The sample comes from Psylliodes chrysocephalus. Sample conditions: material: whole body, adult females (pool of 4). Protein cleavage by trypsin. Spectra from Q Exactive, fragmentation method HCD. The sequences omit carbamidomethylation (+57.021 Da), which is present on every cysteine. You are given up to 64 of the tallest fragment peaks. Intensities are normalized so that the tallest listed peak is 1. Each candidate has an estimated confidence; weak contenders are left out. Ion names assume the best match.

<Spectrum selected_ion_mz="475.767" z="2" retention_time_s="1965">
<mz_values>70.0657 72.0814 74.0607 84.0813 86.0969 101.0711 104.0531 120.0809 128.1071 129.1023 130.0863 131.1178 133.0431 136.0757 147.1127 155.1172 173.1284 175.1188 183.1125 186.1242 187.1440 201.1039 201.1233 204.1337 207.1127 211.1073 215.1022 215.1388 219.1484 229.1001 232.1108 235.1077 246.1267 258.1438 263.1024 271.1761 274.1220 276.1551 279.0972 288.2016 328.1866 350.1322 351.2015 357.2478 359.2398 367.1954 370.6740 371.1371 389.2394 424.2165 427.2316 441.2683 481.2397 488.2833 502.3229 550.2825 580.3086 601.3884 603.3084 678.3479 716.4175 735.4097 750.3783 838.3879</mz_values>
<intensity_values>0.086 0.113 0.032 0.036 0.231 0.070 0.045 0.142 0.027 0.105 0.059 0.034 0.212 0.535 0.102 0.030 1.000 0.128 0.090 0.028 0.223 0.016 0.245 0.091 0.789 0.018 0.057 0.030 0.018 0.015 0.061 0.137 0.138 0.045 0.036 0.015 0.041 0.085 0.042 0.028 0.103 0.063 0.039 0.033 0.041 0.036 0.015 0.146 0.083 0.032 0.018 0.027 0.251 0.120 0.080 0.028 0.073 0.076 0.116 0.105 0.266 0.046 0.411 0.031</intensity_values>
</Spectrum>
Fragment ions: 147.1127 y1 +K, 276.1551 y2 +E, 389.2394 y3 +L, 502.3229 y4 +L, 601.3884 y5 +V, 716.4175 y6 +D, 235.1077 b2 +AY, 350.1322 b3 +D, 129.1023 y1-H2O, 130.0863 y1-NH3, 258.1438 y2-H2O, 207.1127 a2, 328.1866 internal-DVL, 441.2683 internal-DVLL, 72.0814 immonium V, 84.0813 immonium K-NH3, 86.0969 immonium L/I, 136.0757 immonium Y
Peptide call: AYDVLLEK - 0.90
Mods: none
Molecular formula: C44H71N9O14
Theoretical neutral mass: 949.5120 Da
Explained intensity: 39%
Cleavages seen: 6 of 7
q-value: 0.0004
Taxon: Psylliodes chrysocephalus
Observed mass: 949.519 Da